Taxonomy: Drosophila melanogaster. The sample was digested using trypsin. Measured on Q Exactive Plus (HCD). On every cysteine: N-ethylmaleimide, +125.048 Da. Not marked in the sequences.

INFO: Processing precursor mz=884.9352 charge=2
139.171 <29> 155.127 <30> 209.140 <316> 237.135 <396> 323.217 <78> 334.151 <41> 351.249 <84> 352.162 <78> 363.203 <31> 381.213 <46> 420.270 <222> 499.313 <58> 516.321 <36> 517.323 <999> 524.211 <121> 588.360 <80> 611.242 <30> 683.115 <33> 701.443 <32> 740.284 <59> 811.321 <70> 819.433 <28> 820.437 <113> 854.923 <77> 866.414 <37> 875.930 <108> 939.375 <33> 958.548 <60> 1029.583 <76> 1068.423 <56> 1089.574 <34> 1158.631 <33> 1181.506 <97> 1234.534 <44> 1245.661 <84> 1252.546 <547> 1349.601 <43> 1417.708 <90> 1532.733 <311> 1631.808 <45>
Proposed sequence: HVDGDSEAGAELAPPPAK[Label:13C(6)15N(2)]
Estimated confidence: near certain, 99%
Theoretical neutral mass: 1767.8519 Da
Mass error: +2.2 ppm
Source protein: JIL-1 anchoring and stabilizing protein, isoform A (Jasper, Q9VAA9)
Position in protein: 155-172
Species: Drosophila melanogaster
Residues the ladder does not order: G4-D5, G9-A10, P16-A17
Fragment ions:
- 155.127: y1
- 209.140: a2
- 237.135: b2
- 323.217: y3
- 334.151: b3-H2O
- 352.162: b3
- 363.203: int APPP
- 420.270: y4
- 517.323: y5
- 524.211: b5
- 588.360: y6
- 611.242: b6
- 701.443: y7
- 740.284: b7
- 811.321: b8
- 875.930: precursor-H2O++
- 939.375: b10
- 958.548: y10
- 1029.583: y11
- 1068.423: b11
- 1158.631: y12
- 1181.506: b12
- 1234.534: b13-H2O
- 1245.661: y13
- 1252.546: b13
- 1349.601: b14
- 1417.708: y15
- 1532.733: y16
- 1631.808: y17